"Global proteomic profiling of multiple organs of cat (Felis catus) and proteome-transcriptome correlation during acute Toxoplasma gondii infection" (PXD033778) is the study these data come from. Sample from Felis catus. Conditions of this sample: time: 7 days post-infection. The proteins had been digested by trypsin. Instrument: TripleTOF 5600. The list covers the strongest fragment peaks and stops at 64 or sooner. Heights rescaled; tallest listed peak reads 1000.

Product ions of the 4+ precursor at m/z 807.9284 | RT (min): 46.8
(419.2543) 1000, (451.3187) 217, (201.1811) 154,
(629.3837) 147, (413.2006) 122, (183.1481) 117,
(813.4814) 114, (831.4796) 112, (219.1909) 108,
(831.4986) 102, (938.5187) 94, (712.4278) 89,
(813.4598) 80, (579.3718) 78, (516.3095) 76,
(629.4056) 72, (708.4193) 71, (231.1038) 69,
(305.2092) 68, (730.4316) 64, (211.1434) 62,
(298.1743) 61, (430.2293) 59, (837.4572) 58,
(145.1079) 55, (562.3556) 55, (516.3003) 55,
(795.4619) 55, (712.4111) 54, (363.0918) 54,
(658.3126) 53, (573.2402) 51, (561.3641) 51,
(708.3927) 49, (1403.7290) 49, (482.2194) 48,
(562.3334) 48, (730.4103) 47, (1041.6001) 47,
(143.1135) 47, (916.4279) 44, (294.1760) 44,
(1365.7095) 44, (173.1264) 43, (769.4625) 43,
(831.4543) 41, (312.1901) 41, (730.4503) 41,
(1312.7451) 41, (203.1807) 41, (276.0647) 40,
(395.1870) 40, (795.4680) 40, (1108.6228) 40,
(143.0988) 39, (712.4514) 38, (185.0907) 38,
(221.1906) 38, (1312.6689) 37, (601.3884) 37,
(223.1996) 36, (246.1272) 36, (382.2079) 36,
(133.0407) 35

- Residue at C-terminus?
  K (lysine).

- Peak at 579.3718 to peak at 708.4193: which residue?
  The gap comes to 129.0475. The residue that fits is glutamate (E), residue mass 129.0426.

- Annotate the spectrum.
  y1	451.3187
y2	579.3718
y3	708.4193
y4	837.4572
y5	938.5187
y7	1108.6228
y10	1365.7095
b1	419.2543
b2	516.3095
b3	629.3837
b4	730.4316
b5	831.4796
b10	1403.7290
y2-H2O	561.3641
y2-NH3	562.3556
b4-H2O	712.4278
b5-H2O	813.4814
a3	601.3884
internal-PL-CO	183.1481
internal-PL	211.1434
internal-DC(+57.02)	276.0647
internal-PLS	298.1743
internal-PLT	312.1901
internal-PLSD	413.2006
tag ion	305.2092

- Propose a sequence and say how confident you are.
  (+304.21)-NPLTTPLSDC(+57.02)IFTVEGAGLTEEQK(+304.21) - 99%

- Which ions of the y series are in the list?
  y1, y2, y3, y4, y5, y7 and y10.